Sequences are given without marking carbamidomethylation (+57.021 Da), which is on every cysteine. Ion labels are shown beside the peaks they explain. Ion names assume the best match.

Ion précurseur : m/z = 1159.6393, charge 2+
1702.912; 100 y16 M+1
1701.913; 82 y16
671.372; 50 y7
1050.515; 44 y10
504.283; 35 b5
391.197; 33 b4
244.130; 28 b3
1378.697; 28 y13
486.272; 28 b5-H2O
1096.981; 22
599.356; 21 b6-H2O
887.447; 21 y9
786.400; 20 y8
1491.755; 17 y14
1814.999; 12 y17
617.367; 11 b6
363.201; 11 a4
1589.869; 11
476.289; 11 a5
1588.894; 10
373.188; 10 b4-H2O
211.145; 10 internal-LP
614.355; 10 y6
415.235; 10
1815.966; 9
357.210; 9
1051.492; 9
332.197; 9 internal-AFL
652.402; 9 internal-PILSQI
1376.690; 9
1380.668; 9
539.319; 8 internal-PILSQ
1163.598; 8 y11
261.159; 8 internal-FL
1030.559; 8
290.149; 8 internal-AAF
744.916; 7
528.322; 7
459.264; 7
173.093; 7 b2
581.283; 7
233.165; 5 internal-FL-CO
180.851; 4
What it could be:
1. TAAFLLPILSQIYTDGPGEALK (prob. 99%)
Mods: none
Molecular formula: C108H172N24O32
Calculated monoisotopic mass: 2317.2569 Da
Error: +3.1 ppm
Share of listed intensity explained: 82%
Bonds covered: 13 of 21
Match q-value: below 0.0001
Protein: ATP-dependent RNA helicase DDX3Y (DDX3Y, O15523)
Position in protein: 229-250
Precursor neutral mass: 2317.264 Da
Residues the ladder does not order: T1-A2, P7-I8, S10-Q11, P17-K22

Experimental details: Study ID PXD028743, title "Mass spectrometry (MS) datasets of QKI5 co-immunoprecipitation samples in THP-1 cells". The origin of the sample is Homo sapiens. Digestion protease: trypsin. Tandem mass spectra were obtained on Q Exactive by means of HCD fragmentation.